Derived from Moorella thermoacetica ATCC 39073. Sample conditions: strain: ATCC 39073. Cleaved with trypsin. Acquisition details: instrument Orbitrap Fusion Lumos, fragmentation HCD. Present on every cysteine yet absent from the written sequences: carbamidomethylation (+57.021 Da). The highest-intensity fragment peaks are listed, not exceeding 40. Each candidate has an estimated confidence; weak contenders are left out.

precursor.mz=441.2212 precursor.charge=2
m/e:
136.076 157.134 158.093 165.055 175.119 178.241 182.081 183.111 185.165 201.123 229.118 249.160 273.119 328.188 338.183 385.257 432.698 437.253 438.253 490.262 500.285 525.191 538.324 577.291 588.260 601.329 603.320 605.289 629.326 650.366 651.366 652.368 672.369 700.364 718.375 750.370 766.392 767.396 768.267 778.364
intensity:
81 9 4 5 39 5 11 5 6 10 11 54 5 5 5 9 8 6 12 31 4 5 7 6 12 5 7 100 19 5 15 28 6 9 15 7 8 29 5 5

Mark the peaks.
imm Y at 136.076, y1-NH3 at 158.093, y1 at 175.119, SL internal at 201.123, ID internal at 229.118, a2 at 249.160, y2-NH3 at 273.119, y4 at 490.262, y5-NH3 at 588.260, y5 at 605.289, y6-H2O at 700.364, y6 at 718.375

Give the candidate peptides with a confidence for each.
1. YIDSLDR (secure)

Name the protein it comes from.
5-oxoprolinase (ATP-hydrolyzing) (Moth_1967, Q2RH24), residues 214 to 220 (shared; other genes: 1).

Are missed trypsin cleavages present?
None present.

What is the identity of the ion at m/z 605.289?
m/z 605.289 is identified as y5, representing the last 5 residues (DSLDR), charge 1+.